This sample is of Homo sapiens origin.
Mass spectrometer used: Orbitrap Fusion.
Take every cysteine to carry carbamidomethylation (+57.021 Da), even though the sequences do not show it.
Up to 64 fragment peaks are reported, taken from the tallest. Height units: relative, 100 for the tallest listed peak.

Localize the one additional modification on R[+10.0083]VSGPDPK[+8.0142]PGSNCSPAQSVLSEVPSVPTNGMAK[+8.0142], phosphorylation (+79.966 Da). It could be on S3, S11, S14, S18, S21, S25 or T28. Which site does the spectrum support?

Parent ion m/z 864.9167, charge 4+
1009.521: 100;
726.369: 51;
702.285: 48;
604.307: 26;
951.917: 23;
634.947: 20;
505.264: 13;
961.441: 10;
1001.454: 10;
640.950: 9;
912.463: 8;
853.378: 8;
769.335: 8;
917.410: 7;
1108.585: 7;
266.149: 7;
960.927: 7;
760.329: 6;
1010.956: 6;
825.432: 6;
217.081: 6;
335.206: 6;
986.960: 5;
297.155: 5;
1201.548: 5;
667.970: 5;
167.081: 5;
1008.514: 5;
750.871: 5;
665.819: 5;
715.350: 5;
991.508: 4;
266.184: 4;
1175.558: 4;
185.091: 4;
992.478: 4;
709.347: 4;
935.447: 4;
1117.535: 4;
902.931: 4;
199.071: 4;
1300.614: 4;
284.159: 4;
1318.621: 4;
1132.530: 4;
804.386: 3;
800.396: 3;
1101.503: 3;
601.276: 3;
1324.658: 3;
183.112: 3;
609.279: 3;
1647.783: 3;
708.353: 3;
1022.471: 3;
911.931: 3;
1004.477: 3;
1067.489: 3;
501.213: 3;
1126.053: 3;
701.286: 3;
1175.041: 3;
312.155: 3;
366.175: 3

Evidence: b6 at 702.285 and b8 at 935.447. Fits S3. Does not fit S11. The ions b6 at 702.285 and b8 at 935.447 fit S3 and not S14. When tested against b6 at 702.285, b16²⁺ at 853.378 and b17²⁺ at 917.410, the placement at S3 holds and the placement at S18 does not. The site is S3, that is, R[+10.0083]VS[+79.9663]GPDPK[+8.0142]PGSNCSPAQSVLSEVPSVPTNGMAK[+8.0142].

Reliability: confident
Peaks accounted for:
m/z 167.081: int. SP-H2O
m/z 185.091: int. SP
m/z 199.071: int. SE-H2O
m/z 217.081: int. SE
m/z 266.149: int. VPS-H2O
m/z 266.184: b2
m/z 284.159: int. VPS
m/z 297.155: int. PAQ
m/z 335.206: b3-H3PO4
m/z 501.213: int. PTNGM
m/z 505.264: y10²⁺
m/z 604.307: b6-H3PO4
m/z 640.950: b18³⁺
m/z 702.285: b6
m/z 708.353: y7-H2O
m/z 709.347: y7-NH3
m/z 726.369: y7
m/z 760.329: b14-H2O²⁺
m/z 769.335: b14²⁺
m/z 804.386: b16-H3PO4²⁺
m/z 825.432: y8
m/z 853.378: b16²⁺
m/z 911.931: b18-H3PO4²⁺
m/z 912.463: y9
m/z 917.410: b17²⁺
m/z 935.447: b8
m/z 951.917: b18-H2O²⁺
m/z 960.927: b18²⁺
m/z 961.441: b18²⁺ M+1
m/z 992.478: y10-NH3
m/z 1001.454: b19-H2O²⁺
m/z 1009.521: y10
m/z 1101.503: b32³⁺
m/z 1108.585: y11
m/z 1126.053: b22-H3PO4²⁺
m/z 1132.530: y22-NH3²⁺
m/z 1175.041: b22²⁺
m/z 1175.558: b23-H3PO4²⁺
m/z 1324.658: y13